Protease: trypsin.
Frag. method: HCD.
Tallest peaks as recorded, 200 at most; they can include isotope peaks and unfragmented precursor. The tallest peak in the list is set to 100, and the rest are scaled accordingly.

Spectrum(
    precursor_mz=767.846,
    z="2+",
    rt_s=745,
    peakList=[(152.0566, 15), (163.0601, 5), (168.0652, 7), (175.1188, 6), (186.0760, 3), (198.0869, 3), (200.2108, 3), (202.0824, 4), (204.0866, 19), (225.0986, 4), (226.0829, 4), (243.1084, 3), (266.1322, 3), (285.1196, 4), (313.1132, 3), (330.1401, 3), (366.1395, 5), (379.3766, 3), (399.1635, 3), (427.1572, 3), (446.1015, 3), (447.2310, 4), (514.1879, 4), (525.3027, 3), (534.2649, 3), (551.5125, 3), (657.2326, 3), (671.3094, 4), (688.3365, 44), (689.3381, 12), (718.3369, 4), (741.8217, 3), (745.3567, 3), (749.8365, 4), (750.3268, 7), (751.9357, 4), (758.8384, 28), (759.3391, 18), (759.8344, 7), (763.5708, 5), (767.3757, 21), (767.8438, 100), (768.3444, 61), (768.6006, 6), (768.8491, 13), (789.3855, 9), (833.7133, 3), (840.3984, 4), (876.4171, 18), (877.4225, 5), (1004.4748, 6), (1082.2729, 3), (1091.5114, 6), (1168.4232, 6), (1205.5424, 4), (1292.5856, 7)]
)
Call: QNSNSQSTPGSSGQR
Estimated confidence: 99%
Modifications: none
Cleavages seen: 10 of 14
Neutral mass: 1533.677 Da
Order taken from the database: Q1-N2, P9-G10, S12-Q14
Explained peaks: 175.12 y_1, 202.08 internal NS, 225.10 b_2-H2O, 226.08 b_2-NH3, 243.11 b_2, 313.11 b_3-NH3, 330.14 b_3, 427.16 b_4-NH3, 447.23 y_4, 514.19 b_5-NH3, 534.26 y_5, 671.31 y_7-NH3, 688.34 y_7, 689.34 y_7 isotope, 758.84 prec-H2O++, 759.34 prec-H2O++ isotope, 759.83 prec-H2O++ 2nd isotope, 767.84 prec++, 768.34 prec++ isotope, 768.85 prec++ 2nd isotope, 789.39 y_8, 876.42 y_9, 877.42 y_9 isotope, 1004.47 y_10, 1091.51 y_11, 1205.54 y_12, 1292.59 y_13